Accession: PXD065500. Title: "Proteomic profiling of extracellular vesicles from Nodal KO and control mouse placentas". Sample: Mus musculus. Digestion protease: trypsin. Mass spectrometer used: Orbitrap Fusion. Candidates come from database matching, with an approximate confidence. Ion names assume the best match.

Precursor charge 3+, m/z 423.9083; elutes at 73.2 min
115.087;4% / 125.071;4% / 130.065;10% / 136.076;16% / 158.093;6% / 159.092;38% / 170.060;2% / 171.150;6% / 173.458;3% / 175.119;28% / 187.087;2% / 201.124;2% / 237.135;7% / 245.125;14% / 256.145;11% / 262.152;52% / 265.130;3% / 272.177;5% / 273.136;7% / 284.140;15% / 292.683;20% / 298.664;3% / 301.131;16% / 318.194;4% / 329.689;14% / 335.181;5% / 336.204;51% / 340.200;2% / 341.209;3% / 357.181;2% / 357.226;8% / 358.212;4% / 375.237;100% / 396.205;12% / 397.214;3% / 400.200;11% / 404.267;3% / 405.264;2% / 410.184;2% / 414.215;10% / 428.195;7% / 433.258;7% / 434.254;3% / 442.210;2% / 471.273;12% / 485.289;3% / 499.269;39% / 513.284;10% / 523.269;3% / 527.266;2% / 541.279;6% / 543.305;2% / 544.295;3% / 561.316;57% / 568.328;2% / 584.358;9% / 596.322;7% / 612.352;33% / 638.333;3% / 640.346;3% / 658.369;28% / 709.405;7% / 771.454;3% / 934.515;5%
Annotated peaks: {"175.119": "y1 +R", "262.152": "y2 +S", "375.237": "y3 +I", "561.316": "y4 +W", "658.369": "y5 +P", "329.689": "y5^2", "771.454": "y6 +L", "934.515": "y7 +Y", "336.204": "b3 +VVH", "499.269": "b4 +Y", "612.352": "b5 +L", "709.405": "b6 +P", "158.093": "y1-17", "245.125": "y2-17", "357.226": "y3-18", "358.212": "y3-17", "543.305": "y4-18", "544.295": "y4-17", "318.194": "b3-18", "171.150": "a2", "471.273": "a4", "584.358": "a5", "201.124": "internal IS", "237.135": "internal VH", "256.145": "internal PW-28", "273.136": "internal HY-28", "284.140": "internal PW", "301.131": "internal HY", "400.200": "internal VHY", "414.215": "internal HYL", "513.284": "internal VHYL", "136.076": "immonium Y", "159.092": "immonium W"}
Assignment: VVHYLPWISR
Confidence: almost certain
Molecular formula: C62H92N16O13 | Calculated mass: 1268.7030 Da | Explained intensity: 82% | Cleavages seen: 7 of 9 | Protein match: Granzyme F (Gzmf, P08883) | Protein's organism: Mus musculus | Residues whose order the peaks leave open: V1-H3